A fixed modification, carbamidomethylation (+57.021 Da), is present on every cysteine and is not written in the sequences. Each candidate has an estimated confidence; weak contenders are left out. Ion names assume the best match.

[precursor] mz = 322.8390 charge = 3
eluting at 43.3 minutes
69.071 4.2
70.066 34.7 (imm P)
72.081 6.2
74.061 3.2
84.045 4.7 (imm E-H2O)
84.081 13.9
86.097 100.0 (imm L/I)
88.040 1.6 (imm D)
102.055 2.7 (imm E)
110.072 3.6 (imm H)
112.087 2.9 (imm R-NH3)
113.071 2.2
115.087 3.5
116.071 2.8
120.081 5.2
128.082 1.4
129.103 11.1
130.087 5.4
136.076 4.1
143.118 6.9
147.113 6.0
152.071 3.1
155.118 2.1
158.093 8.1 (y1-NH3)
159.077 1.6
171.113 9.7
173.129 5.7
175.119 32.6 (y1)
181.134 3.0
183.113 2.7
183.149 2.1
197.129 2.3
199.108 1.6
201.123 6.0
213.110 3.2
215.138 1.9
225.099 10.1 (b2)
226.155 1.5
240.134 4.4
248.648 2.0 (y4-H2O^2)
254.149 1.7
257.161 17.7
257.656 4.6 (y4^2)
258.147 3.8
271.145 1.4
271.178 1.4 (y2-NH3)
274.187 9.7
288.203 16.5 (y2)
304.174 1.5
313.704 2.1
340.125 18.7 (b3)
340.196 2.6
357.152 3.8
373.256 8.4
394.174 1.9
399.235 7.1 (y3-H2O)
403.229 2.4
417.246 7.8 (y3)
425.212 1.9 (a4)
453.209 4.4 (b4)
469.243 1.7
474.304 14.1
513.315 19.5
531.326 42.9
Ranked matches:
1. SHDIPELR: confident, 99%
Molecular formula: C41H67N13O14
Theoretical neutral mass: 965.4930 Da
Precursor error: +2.2 ppm
Explained intensity: 50%
Cleavages seen: 6 of 7
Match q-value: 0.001
Protein: Medium-chain acyl-CoA ligase ACSF2, mitochondrial (acs-2, O18693)
Species: Caenorhabditis elegans
Observed mass: 965.495 Da
Order taken from the database: S1-H2

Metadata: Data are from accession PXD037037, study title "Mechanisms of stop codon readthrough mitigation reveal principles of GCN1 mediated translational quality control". The study covers Caenorhabditis elegans and Homo sapiens. Digestion enzyme: trypsin. Spectra were acquired by HCD fragmentation; the instrument was Q Exactive HF.